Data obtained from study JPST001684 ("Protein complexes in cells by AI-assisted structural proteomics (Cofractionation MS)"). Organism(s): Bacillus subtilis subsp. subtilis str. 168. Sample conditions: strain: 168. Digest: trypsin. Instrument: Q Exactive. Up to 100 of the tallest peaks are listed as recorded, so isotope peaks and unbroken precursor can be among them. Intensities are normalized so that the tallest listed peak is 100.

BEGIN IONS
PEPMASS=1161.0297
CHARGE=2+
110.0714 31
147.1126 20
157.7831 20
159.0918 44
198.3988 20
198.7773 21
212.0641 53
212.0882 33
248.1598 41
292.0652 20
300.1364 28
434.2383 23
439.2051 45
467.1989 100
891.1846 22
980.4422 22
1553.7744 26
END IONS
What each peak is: 110.0714 [imm. H], 147.1126 [y1], 159.0918 [imm. W], 248.1598 [y2], 434.2383 [y3], 439.2051 [a5], 467.1989 [b5]
Sequences that fit: {"ANSGHPGM(+15.99)PMGAAPM(+15.99)AYTLWTK": "25%", "ANSGHPGMPM(+15.99)GAAPM(+15.99)AYTLWTK": "15%", "ANSGHPGM(+15.99)PM(+15.99)GAAPMAYTLWTK": "15%"}
Positional isomers that this scan does not fully resolve.